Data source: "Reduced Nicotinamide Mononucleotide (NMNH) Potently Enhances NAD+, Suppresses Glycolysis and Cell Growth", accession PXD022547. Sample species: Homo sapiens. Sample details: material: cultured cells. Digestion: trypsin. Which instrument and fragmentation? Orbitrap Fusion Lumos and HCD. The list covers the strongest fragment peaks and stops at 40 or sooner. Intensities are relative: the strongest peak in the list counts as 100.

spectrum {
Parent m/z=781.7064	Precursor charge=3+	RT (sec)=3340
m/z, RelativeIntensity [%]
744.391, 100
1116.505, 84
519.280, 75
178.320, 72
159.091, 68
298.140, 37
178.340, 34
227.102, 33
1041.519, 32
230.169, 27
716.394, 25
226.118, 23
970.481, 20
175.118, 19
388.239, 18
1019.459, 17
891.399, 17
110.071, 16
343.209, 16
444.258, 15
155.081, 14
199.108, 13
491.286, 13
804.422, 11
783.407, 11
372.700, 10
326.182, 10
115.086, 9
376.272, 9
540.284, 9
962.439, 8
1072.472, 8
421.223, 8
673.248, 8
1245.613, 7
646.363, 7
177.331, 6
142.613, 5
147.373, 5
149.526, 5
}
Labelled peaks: 175.118 y1+; 343.209 y3+; 444.258 y4+; 891.399 y8+; 962.439 y9+; 1019.459 y10+; 1116.505 y11+; 388.239 b2+; 519.280 b3+; 744.391 b5+; 970.481 b7+; 1041.519 b8+; 326.182 y3-NH3+; 491.286 a3+; 716.394 a5+; 155.081 int PG; 199.108 int TP; 226.118 int PQ; 227.102 int PE; 298.140 int PEA; 159.091 Imm-W; 230.169 whole tag
Best hit: (+229.16)-GTMPQPEAWPGASC(+57.02)AETPAR (near certain, 99%)
PTMs: a TMT 6/10/11-plex tag on the N-terminus and carbamidomethylation on C14
Molecular formula: C97[13C]4H156N27[15N]O32S2
Monoisotopic mass: 2342.0986 Da
Share of listed intensity explained: 74%
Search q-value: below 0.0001
From protein: Ubiquitin thioesterase otulin (OTULIN, Q96BN8)
Taxon: Homo sapiens